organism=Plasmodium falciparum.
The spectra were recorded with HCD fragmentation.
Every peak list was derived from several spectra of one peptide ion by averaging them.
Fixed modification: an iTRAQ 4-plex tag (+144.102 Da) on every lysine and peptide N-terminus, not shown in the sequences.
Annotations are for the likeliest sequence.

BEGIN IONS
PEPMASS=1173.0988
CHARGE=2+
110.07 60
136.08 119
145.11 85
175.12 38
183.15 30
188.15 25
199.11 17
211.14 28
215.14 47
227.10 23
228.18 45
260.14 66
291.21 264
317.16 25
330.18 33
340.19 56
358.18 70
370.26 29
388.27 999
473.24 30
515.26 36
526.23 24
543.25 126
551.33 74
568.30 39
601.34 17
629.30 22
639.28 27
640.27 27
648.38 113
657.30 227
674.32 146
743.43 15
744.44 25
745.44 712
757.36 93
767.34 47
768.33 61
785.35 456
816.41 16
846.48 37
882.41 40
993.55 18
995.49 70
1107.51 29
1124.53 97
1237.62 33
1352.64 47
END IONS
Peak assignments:
| m/z | ion |
|---|---|
| 291.21 | y1 |
| 388.27 | y2 |
| 551.33 | y3 |
| 648.38 | y4 |
| 745.44 | y5 |
| 846.48 | y6 |
| 993.55 | y7 |
| 260.14 | b1 |
| 317.16 | b2 |
| 543.25 | b4 |
| 657.30 | b5 |
| 785.35 | b6 |
| 882.41 | b7 |
| 995.49 | b8 |
| 1124.53 | b9 |
| 1237.62 | b10 |
| 1352.64 | b11 |
| 370.26 | y2-H2O |
| 639.28 | b5-H2O |
| 640.27 | b5-NH3 |
| 767.34 | b6-H2O |
| 768.33 | b6-NH3 |
| 1107.51 | b9-NH3 |
| 515.26 | a4 |
| 629.30 | a5 |
| 757.36 | a6 |
| 183.15 | int(PI-CO) |
| 199.11 | int(TP) |
| 211.14 | int(PI) |
| 227.10 | int(PE) |
| 340.19 | int(PIE) |
| 358.18 | int(PPY) |
| 568.30 | int(PIEID) |
| 136.08 | Y immonium |
| 145.11 | cleaved tag |
ID: DGPENQPIEIDFTPPYPK, probability 99%
Mods: only the fixed ones | Elemental formula: C102[13C]6H161N23[15N]2O33 | Calculated monoisotopic mass: 2344.1831 Da | Explained intensity: 89% | Bonds covered: 16 of 17 | Order not fixed by the main ion series: P3-E4